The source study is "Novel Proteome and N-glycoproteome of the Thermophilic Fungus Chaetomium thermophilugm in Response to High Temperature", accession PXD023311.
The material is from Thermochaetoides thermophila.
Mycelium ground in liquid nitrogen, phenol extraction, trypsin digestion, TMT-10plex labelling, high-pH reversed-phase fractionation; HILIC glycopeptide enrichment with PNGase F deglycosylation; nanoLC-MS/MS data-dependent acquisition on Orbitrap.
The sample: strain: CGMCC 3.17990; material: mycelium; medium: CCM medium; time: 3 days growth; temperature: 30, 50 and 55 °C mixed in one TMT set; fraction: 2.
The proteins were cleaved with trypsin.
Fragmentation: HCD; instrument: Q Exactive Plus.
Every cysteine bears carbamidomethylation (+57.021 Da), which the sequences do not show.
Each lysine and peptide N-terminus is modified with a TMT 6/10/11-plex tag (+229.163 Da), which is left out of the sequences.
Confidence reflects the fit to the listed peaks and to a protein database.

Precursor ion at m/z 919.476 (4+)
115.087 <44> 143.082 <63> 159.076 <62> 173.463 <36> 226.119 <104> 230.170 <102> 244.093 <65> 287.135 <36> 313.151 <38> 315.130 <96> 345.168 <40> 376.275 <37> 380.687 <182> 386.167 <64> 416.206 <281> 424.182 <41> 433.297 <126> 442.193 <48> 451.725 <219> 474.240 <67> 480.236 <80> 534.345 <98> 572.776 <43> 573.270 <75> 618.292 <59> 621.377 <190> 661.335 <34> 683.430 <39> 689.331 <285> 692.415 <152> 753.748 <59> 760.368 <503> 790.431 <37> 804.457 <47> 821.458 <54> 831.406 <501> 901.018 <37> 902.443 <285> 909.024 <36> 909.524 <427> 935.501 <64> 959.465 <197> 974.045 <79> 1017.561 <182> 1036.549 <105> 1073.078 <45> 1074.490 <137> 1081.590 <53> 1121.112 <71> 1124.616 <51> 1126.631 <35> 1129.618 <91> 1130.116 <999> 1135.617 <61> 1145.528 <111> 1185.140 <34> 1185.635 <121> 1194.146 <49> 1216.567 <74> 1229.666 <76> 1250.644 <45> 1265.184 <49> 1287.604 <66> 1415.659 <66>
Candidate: EDSGAAAAGN(deam)AAAQPQSEPLKDVTNEASTGK with an M+1 precursor (confidence 0.90)
Cleavages seen: 27 of 30 | Species: Chaetomium thermophilum | Observed mass: 3673.875 Da (M+1 peak) | Order taken from the database: E1-D2, S3-G4, P19-L20
Fragment ions: {"115.087": "internal AA-CO", "143.082": "internal AA", "159.076": "internal AS", "226.119": "internal QP", "230.170": "cleaved tag", "244.093": "internal NE", "287.135": "internal SGAA", "313.151": "internal PQS", "315.130": "internal NEA", "376.275": "y1", "433.297": "y2", "442.193": "internal PQSE", "474.240": "b2", "534.345": "y3", "618.292": "b4", "621.377": "y4", "661.335": "a5", "683.430": "internal PLKD", "689.331": "b5", "692.415": "y5", "753.748": "y17+++", "760.368": "b6", "804.457": "y11++", "821.458": "y6", "831.406": "b7", "901.018": "y13-NH3++", "902.443": "b8", "909.524": "y13++", "935.501": "y7", "959.465": "b9", "974.045": "y14++", "1017.561": "y15++", "1036.549": "y8", "1073.078": "y16-NH3++", "1074.490": "b10", "1081.590": "y16++", "1121.112": "y17-H2O++", "1130.116": "y17++", "1135.617": "y9", "1145.528": "b11", "1185.140": "y18-H2O++", "1185.635": "y18-NH3++", "1194.146": "y18++", "1216.567": "b12", "1229.666": "y19++", "1250.644": "y10", "1265.184": "y20++", "1287.604": "b13", "1415.659": "b14"}